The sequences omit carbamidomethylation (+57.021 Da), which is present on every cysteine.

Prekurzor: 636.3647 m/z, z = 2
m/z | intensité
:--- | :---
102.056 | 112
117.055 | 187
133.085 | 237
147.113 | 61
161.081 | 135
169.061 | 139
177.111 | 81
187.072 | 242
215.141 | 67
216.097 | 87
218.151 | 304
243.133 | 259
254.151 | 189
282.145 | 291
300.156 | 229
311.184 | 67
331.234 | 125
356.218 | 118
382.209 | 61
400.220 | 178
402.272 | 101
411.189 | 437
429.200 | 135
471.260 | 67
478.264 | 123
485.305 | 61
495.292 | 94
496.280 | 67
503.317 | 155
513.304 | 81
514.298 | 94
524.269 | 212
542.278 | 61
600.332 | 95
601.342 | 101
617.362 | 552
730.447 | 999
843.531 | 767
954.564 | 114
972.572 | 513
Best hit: EGLELLNTAIAK
Reliability: 99%
Modifications: none; Molecular formula: C56H98N14O19; Calculated mass: 1270.7133 Da; Precursor error: +1.2 ppm; Bonds covered: 10 of 11; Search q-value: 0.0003; Source protein: phosphopyruvate hydratase (LOC101497047, A0A3Q7XWI9); Taxon: Cicer arietinum; Measured neutral mass: 1270.715 Da
Fragment ions: y1 +K 147.113; y2 +A 218.151; y3 +I 331.234; y4 +A 402.272; y5 +T 503.317; y6 +N 617.362; y7 +L 730.447; y8 +L 843.531; y9 +E 972.572; b2 +EG 187.072; b3 +L 300.156; b4 +E 429.200; b5 +L 542.278; y5-18 485.305; y6-17 600.332; y9-18 954.564; b2-18 169.061; b3-18 282.145; b4-18 411.189; b5-18 524.269; a1 102.056; internal LE-28 215.141; internal NT 216.097; internal LE 243.133; internal LEL 356.218; internal LNTA 400.220

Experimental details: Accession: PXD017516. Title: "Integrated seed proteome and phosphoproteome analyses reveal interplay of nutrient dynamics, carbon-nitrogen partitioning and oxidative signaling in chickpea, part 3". Source organism: Cicer arietinum. Protease used: trypsin. MS used: TripleTOF 6600.